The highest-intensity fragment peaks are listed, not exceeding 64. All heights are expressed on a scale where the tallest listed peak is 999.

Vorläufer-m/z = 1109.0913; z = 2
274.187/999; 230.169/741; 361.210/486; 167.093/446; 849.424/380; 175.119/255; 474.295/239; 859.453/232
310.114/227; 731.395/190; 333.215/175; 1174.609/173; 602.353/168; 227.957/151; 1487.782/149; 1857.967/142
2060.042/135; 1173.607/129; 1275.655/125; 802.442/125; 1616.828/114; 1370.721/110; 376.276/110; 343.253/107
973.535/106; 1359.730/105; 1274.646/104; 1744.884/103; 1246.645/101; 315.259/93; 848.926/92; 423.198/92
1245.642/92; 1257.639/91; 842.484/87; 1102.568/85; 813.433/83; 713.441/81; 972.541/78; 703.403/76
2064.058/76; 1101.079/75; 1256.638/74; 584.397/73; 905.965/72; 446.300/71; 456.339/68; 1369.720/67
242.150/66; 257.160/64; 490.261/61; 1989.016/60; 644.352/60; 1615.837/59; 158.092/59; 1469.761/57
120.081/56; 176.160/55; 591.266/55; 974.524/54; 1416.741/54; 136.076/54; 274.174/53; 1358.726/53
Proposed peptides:
#1 (tmt)-MIQEQISNLEAQITDVR, confident, 98%
PTMs: a TMT 6/10/11-plex tag on the N-terminus; Formula: C91[13C]4H162N25[15N]O32S; Calculated mass: 2216.1674 Da; Error: +0.3 ppm; Explained intensity: 53%; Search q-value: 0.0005; Species: Homo sapiens; Observed mass: 2216.168 Da; Cleavage: one end was not made by the enzyme
Ions assigned:
- y1-NH3, 158.092
- y1, 175.119
- intact tag, 230.169
- y2-NH3, 257.160
- y2, 274.187
- a1, 333.215
- b1, 361.210
- a2, 446.300
- b2, 474.295
- y4, 490.261
- b3, 602.353
- a4, 703.403
- b4, 731.395
- y7, 802.442
- b5, 859.453
- b6, 972.541
- b8, 1173.607
- b8 13C, 1174.609
- y11, 1245.642
- y11 13C, 1246.645
- y12, 1358.726
- b11-NH3, 1469.761
- y14, 1615.837
- y14 13C, 1616.828

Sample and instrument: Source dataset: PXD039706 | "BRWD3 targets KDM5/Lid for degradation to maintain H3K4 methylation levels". The material is from Drosophila melanogaster. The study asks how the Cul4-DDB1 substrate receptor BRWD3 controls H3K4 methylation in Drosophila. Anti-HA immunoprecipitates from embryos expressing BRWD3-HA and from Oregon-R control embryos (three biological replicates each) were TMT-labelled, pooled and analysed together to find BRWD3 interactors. Sample details: material: embryos; time: 18-24 h after egg laying; extract: anti-HA immunoprecipitation; mixed conditions: BRWD3-HA IP and Oregon-R control IP, 3 replicates each. Digest: trypsin. Measured on Orbitrap Fusion (HCD).